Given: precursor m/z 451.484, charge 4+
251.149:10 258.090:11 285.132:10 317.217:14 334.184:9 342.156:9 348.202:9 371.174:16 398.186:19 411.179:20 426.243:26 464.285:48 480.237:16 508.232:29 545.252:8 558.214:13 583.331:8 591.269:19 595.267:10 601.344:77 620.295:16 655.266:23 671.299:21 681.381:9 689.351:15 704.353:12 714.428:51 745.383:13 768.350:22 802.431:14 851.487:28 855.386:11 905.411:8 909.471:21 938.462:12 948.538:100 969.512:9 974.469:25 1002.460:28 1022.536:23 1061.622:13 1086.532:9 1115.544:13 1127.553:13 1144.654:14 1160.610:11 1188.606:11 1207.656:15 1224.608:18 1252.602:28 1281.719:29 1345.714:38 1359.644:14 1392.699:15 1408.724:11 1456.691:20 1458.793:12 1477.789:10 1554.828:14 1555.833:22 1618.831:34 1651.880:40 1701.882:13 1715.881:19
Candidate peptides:
- SPC[+57.0215]LHM[+15.9949]LPHLHFGLK 99%
Elemental formula: C82H127N23O19S2 | Matched intensity: 61% | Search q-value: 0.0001 | Source protein: Lysine--tRNA ligase (Kars1, Q99MN1) | Organism: Mus musculus | Measured neutral mass: 1801.907 Da | Cleavage: one end was not made by the enzyme | Order not fixed by the main ion series: G13-K15
Fragment assignments: y3 317.217; int. HFG 342.156; int. LPH 348.202; int. PC[+57.0215]L 371.174; int. LHM[+15.9949] 398.186; int. C[+57.0215]LH 411.179; y7++ 426.243; y4 464.285; int. PC[+57.0215]LH 508.232; b9++ 545.252; int. C[+57.0215]LHM[+15.9949] 558.214; b5 595.267; y5 601.344; int. PC[+57.0215]LHM[+15.9949] 655.266; int. PHLHFG 689.351; y6 714.428; int. PC[+57.0215]LHM[+15.9949]L 768.350; y7 851.487; b7 855.386; y8 948.538; y9 1061.622; y10-CH4SO 1144.654; y11-CH4SO 1281.719; y11 1345.714; y12 1458.793; y13-CH4SO 1554.828; y13-CH4SO iso1 1555.833; y13 1618.831; y14-CH4SO 1651.880; y14 1715.881

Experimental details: The specimen is from Mus musculus. Recorded for this sample: treatment: proximity-dependent biotinylation of Lima1 interactors; extract: anti-biotin antibody enrichment of biotinylated peptides. The proteins were cleaved with trypsin. Acquisition instrument: timsTOF Pro. Note that fragments of known charge are reported as if singly charged.